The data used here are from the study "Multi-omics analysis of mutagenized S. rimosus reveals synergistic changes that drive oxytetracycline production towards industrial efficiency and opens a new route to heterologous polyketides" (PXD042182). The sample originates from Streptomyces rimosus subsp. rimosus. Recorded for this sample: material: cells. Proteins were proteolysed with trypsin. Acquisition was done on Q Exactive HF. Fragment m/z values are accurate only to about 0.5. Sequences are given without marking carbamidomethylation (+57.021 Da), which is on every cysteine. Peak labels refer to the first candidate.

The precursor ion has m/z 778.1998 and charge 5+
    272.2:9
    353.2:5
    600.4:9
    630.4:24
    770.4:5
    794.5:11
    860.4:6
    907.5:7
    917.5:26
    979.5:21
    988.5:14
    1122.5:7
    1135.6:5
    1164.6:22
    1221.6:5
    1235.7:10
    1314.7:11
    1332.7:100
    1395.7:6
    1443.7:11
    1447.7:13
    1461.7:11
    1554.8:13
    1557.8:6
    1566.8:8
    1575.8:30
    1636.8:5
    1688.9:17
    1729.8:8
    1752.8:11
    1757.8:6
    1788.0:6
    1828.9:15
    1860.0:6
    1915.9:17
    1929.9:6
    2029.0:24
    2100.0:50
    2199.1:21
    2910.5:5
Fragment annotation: a3 = 272.2, y23 2+ = 1235.7, y13 = 1443.7
Suggested sequence: DALLWFADLRDTNLQAADLTEADLEGADLTRANLR - 25%
Measured neutral mass: 3885.963 Da